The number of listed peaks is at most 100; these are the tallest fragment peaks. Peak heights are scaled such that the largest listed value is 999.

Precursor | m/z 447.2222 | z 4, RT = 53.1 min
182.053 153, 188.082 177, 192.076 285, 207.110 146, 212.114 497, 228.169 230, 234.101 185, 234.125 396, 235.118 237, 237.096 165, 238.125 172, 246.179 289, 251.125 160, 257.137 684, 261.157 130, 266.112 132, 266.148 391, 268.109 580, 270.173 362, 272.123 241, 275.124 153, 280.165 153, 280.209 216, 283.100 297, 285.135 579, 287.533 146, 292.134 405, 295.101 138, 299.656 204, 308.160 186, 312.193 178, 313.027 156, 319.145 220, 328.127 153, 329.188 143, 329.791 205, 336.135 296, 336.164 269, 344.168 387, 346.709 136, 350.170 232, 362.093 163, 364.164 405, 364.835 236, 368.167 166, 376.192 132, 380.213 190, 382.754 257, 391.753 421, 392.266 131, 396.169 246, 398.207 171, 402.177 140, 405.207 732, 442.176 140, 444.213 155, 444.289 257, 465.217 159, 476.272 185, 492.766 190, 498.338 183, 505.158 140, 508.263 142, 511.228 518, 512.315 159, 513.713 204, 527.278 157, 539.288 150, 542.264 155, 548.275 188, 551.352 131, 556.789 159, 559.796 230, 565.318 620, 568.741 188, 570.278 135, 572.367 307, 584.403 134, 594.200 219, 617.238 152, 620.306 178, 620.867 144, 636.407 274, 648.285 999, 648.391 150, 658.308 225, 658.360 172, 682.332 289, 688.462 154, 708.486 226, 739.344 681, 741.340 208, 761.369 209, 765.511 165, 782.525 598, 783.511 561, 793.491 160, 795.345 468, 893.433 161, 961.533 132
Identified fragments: 246.18 [y2] | 376.19 [y13^4] | 285.14 [b2] | 511.23 [b4] | 648.29 [b5] | 795.35 [b6] | 465.22 [b12^3] | 228.17 [y2-18] | 257.14 [a2] | 893.43 [parent^2]
Putative peptide: FHPEHFLDAQGNFVK (90%)
PTMs: none
Monoisotopic mass: 1784.8635 Da
Precursor mass error: -2.1 ppm
Observed mass: 1784.860 Da

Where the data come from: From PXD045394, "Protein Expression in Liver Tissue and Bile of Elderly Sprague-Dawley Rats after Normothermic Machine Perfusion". Derived from Rattus norvegicus. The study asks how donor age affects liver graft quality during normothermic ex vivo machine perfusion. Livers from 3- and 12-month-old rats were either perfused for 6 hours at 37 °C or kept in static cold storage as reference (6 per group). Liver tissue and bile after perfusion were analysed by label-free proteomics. Recorded for this sample: strain: Sprague-Dawley; material: liver tissue. Proteolysis was carried out with trypsin. MS instrument: impact II.